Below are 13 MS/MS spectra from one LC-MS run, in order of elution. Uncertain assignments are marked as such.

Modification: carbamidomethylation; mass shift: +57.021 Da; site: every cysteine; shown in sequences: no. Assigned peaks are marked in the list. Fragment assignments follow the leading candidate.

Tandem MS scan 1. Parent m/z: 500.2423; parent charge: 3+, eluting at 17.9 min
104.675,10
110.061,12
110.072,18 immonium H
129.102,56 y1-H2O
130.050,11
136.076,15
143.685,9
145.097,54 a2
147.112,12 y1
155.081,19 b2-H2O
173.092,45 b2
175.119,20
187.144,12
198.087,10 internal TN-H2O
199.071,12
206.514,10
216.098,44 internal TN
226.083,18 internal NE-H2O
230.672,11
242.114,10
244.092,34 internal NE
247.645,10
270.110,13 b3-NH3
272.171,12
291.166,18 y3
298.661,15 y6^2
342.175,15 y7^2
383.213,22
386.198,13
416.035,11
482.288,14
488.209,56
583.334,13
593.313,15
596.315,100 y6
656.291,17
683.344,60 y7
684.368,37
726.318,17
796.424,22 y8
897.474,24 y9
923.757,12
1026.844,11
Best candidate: ATNEGETLSPHASGK
ID confidence: confident
PTMs: none | Calculated mass: 1497.7059 Da | Error: -0.6 ppm | Intensity explained: 60%

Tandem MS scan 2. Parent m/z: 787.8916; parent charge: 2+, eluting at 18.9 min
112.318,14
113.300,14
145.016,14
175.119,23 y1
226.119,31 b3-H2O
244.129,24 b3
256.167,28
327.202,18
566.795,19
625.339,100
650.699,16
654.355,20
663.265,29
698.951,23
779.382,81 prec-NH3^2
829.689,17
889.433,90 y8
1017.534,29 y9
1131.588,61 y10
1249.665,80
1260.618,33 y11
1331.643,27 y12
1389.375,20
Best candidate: GSVAENKTENAGIER
ID confidence: fairly confident
PTMs: none | Calculated mass: 1573.7696 Da | Error: -0.6 ppm | Intensity explained: 49%
Probably mixed in: LAAAPAGGANKPNAPAGK/2 at m/z 788.43, with b3 256.167, b4 327.202, y7 654.355, y14 1249.665

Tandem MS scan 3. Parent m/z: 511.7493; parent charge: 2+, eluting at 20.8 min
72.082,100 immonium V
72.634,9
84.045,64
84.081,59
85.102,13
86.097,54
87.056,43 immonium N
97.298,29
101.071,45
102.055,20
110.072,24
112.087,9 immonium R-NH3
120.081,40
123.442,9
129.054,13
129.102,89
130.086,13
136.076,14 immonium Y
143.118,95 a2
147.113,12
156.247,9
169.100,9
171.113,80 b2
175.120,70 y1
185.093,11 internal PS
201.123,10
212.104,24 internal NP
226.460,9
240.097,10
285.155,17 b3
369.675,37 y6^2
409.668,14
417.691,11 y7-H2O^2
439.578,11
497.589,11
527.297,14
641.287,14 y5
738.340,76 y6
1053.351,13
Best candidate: AVNPSDTYR
ID confidence: fairly confident
PTMs: none | Calculated mass: 1021.4829 Da | Error: +1.1 ppm | Intensity explained: 50%

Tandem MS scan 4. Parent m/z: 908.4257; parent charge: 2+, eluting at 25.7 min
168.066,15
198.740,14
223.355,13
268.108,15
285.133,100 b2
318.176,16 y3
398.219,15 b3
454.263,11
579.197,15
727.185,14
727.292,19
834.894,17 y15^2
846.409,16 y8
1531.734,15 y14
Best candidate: FHIEEEGKGVDEQGNK
ID confidence: fairly confident
PTMs: none | Calculated mass: 1814.8435 Da | Error: -3.7 ppm | Intensity explained: 61%

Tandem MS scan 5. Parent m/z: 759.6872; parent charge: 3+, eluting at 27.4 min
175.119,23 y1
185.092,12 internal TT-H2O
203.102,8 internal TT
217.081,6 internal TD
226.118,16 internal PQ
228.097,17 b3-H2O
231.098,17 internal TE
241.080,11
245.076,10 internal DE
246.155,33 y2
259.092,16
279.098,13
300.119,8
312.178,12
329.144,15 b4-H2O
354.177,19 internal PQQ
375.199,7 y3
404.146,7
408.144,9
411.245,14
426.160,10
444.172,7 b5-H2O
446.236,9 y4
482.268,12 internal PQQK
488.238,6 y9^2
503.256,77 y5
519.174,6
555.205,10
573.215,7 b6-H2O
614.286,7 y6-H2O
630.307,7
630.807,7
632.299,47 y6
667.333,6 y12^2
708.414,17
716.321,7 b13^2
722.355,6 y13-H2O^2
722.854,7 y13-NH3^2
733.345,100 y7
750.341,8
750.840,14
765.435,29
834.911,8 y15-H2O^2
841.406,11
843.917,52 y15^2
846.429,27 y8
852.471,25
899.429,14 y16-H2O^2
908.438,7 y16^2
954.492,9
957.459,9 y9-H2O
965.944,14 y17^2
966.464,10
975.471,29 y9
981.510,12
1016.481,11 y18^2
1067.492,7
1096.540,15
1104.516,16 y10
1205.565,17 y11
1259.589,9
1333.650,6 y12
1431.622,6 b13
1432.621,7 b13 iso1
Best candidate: GSTTDEPQQKTEEITEGAEAR
ID confidence: confident
PTMs: none | Calculated mass: 2276.0404 Da | Error: -0.3 ppm | Intensity explained: 70%
Probably mixed in: EEYDESGPSIVHR/2 at m/z 759.35, with b2 259.092, y2 312.178, y3 411.245, y6 708.414, y7 765.435, y8 852.471, y9 981.510, y10 1096.540

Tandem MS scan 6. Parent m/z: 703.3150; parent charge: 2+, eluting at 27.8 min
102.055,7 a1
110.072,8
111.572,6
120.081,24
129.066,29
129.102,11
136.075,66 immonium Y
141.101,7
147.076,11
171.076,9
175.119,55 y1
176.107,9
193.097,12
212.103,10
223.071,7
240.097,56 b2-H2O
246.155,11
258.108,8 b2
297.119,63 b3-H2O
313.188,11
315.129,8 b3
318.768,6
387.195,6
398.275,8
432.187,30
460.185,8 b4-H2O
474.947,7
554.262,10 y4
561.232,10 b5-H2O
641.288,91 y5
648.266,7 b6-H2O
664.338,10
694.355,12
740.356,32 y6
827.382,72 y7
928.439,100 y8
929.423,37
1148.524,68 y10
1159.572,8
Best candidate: EQGYTSVSTYDR
ID confidence: confident
PTMs: none | Calculated mass: 1404.6157 Da | Error: -0.2 ppm | Intensity explained: 69%

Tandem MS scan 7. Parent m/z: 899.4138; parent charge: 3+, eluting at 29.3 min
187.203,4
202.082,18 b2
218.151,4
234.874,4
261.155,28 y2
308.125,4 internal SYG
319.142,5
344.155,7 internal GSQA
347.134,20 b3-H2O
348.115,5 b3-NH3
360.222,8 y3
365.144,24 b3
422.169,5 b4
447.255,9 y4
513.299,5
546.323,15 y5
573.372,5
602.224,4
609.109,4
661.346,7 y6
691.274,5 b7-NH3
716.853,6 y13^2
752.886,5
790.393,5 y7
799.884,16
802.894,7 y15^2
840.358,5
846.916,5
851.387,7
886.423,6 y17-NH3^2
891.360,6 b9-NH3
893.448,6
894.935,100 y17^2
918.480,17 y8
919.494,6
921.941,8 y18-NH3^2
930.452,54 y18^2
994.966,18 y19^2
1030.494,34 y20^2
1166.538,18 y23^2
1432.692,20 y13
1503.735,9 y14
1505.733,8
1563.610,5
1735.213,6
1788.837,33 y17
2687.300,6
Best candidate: NSYGSQAEAPSTAGEDNVKEDVSVNK
ID confidence: confident
PTMs: none | Calculated mass: 2695.2209 Da | Error: -0.5 ppm | Intensity explained: 82%

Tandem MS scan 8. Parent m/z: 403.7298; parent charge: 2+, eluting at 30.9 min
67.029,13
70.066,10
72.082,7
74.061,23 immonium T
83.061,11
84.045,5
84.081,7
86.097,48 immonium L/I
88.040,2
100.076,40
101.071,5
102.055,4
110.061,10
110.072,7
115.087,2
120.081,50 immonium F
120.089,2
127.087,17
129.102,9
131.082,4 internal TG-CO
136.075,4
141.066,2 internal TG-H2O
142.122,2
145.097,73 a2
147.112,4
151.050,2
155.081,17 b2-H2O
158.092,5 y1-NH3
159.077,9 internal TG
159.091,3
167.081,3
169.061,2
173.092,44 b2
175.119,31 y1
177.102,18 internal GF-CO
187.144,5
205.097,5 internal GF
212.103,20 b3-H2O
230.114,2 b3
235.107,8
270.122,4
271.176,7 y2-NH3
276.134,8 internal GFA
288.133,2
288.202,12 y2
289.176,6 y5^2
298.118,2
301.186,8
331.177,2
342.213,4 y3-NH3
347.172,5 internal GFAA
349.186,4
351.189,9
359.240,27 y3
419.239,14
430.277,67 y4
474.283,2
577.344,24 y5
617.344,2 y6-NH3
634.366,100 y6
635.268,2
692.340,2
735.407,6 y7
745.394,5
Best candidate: ATGFAALR
ID confidence: confident
PTMs: none | Calculated mass: 805.4446 Da | Error: +0.5 ppm | Intensity explained: 72%

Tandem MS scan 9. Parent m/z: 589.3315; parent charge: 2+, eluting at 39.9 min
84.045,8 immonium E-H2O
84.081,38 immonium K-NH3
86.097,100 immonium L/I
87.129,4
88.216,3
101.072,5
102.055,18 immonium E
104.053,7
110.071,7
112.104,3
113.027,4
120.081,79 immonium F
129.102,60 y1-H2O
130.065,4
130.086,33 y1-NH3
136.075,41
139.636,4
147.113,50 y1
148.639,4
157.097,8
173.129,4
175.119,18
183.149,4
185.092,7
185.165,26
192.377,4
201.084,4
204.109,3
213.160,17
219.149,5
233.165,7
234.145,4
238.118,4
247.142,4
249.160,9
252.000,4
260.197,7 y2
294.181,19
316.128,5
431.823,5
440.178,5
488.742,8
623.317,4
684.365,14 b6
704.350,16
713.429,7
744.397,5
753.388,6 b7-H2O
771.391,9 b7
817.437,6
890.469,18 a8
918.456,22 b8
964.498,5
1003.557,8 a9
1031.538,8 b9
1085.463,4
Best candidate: VRDAIESFLK
ID confidence: fairly confident
PTMs: none | Calculated mass: 1176.6503 Da | Error: -1.5 ppm | Intensity explained: 61%

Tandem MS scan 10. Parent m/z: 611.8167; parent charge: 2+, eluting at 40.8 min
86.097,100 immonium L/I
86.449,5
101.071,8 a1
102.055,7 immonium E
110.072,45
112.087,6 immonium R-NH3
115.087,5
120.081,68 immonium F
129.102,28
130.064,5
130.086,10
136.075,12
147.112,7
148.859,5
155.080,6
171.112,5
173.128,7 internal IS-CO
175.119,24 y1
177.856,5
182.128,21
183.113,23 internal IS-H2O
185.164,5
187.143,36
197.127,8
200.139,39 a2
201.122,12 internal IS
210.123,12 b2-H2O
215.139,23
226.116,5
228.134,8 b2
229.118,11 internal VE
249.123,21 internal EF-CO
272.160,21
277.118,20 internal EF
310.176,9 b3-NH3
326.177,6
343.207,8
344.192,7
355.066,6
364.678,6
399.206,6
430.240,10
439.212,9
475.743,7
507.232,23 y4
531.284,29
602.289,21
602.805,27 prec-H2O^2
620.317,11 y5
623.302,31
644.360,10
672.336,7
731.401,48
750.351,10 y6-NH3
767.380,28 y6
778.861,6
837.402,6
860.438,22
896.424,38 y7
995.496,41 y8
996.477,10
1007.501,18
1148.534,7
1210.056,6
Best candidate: QVVEFISNMR
ID confidence: confident
PTMs: none | Calculated mass: 1221.6176 Da | Error: +1.0 ppm | Intensity explained: 50%

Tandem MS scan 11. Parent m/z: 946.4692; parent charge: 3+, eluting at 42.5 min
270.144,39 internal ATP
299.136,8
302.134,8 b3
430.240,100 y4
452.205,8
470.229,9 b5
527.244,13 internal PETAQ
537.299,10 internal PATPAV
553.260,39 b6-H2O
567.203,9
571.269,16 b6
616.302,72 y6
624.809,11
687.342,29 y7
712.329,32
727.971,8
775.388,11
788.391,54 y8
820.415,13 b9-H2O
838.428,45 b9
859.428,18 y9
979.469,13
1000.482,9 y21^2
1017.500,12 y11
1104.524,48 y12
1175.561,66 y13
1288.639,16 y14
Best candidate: EATPATPAVPETAQNAIASASATAGEPSAR
ID confidence: fairly confident
PTMs: none | Calculated mass: 2836.3839 Da | Error: +0.7 ppm | Intensity explained: 86%

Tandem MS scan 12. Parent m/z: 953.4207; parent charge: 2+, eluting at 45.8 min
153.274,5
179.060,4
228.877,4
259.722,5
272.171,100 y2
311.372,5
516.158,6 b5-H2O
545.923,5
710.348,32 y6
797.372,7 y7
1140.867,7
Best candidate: ESSDDLFDLSSPPEDPR
ID confidence: tentative

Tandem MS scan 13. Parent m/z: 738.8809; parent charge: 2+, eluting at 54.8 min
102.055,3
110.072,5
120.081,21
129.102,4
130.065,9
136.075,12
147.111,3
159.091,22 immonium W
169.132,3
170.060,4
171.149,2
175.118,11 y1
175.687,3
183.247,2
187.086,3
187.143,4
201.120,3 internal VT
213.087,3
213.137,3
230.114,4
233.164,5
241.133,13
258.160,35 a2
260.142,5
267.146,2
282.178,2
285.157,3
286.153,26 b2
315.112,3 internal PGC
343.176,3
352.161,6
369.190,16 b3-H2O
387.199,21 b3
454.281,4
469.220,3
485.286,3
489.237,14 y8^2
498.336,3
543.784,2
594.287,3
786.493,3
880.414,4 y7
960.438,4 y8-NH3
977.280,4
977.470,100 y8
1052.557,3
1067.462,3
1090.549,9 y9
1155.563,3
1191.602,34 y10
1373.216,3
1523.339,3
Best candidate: WVTLPGCMMLIR
ID confidence: fairly confident
PTMs: only the fixed ones | Calculated mass: 1475.7451 Da | Error: +1.4 ppm | Intensity explained: 64%

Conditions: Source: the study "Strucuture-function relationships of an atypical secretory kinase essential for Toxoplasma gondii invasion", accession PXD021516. The sample was prepared from Toxoplasma gondii GT1. The protease here was trypsin. The spectra were recorded on Q Exactive Plus.